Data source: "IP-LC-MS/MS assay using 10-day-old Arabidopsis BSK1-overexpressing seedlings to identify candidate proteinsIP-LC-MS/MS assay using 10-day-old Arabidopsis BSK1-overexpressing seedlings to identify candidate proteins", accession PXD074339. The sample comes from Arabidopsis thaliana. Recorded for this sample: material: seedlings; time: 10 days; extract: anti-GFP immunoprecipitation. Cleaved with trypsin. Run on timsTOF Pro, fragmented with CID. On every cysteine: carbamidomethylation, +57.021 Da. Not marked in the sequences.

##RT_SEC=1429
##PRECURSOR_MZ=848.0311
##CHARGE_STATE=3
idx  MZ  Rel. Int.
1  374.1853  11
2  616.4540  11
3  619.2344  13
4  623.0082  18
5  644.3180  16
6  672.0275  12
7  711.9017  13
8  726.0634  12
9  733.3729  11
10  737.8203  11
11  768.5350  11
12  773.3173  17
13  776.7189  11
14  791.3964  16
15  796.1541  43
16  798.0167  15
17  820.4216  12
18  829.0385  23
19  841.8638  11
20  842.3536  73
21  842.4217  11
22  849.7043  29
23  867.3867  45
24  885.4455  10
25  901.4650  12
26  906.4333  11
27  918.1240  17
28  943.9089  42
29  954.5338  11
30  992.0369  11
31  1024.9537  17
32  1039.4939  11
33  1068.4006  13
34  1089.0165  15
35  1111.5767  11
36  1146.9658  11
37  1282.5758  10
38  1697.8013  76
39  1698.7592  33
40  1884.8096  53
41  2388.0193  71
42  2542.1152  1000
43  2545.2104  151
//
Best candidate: GPPNEYDAPQDGGYGYDAPHEHR
Chance of being right: 40%
Other candidates: none of these [60%]
Ions assigned: b7 = 773.3173 | parent-NH3+++ = 842.3536 | y15 = 1698.7592 | y17 = 1884.8096 | y21 = 2388.0193